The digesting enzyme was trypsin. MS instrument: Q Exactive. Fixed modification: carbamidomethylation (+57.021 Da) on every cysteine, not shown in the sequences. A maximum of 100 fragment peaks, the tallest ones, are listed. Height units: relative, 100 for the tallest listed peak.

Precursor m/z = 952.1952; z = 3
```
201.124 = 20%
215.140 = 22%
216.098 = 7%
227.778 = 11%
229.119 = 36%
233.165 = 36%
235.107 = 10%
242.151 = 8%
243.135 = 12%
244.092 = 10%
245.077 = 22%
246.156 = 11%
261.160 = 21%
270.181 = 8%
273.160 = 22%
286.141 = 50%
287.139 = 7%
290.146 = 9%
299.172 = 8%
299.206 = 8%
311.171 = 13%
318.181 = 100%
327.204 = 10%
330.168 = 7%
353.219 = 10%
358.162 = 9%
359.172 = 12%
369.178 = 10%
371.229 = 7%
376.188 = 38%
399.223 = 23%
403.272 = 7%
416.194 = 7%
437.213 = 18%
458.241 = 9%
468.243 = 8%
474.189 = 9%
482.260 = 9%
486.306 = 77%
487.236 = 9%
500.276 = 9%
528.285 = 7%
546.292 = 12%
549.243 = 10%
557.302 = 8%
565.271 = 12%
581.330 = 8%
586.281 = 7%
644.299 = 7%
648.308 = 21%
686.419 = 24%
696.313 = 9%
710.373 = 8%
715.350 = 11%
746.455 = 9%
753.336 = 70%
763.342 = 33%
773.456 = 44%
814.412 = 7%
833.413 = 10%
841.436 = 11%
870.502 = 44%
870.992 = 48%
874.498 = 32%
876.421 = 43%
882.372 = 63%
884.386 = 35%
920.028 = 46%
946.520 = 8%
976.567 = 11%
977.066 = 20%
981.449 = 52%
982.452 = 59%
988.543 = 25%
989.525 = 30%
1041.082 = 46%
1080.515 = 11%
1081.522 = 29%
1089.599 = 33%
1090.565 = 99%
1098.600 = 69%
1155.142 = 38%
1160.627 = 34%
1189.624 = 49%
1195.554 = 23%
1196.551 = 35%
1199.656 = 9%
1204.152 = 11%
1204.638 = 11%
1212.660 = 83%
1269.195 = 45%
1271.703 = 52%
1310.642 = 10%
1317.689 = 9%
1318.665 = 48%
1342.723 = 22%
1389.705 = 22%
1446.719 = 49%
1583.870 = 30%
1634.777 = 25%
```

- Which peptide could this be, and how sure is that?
  GIFLDLDEIVRPGGVLATNTSSIPITR [secure, 99%]

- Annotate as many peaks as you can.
  - y4, 486.31
- y6, 686.42
- y7, 773.46
- y8, 874.50
- y9, 988.54
- y10, 1089.60
- y11, 1160.63
- y16, 1583.87
- y17^2+, 870.50
- y18^2+, 920.03
- y19^2+, 976.57
- y20^2+, 1041.08
- y21^2+, 1098.60
- y22^2+, 1155.14
- y23^2+, 1212.66
- y24^2+, 1269.20
- y25^2+, 1342.72
- b3, 318.18
- b5, 546.29
- b11, 1271.70
- y23-NH3^2+, 1204.15
- b5-H2O, 528.29
- precursor-NH3^3+, 946.52
- int. GVL, 270.18
- int. PGGV, 311.17
- int. GGVL, 327.20
- int. LDE, 358.16
- int. FLD, 376.19
- y19^2+ isotope, 977.07